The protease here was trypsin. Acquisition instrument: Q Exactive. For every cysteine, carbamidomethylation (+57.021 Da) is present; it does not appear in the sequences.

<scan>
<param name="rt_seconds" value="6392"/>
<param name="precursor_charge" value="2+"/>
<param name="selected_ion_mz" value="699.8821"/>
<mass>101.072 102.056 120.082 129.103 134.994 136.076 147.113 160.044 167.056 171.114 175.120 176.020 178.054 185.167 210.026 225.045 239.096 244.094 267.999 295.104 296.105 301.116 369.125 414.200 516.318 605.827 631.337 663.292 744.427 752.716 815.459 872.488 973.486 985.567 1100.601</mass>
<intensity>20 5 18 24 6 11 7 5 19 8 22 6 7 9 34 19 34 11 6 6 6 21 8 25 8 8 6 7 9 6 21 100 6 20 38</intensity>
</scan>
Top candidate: LGQDIGALDVLER
Probability: 50%
Other candidates: LGQDIGAIDVLER [50%]
Precursor neutral mass: 1397.750 Da
Fragment assignments, assuming the first:
101.07 → imm. Q
102.06 → imm. E
171.11 → b2
175.12 → y1
244.09 → int QD
301.12 → int GQD
414.20 → b4
516.32 → y4
605.83 → y11-H2O++
631.34 → y5
744.43 → y6
815.46 → y7
872.49 → y8
985.57 → y9
1100.60 → y10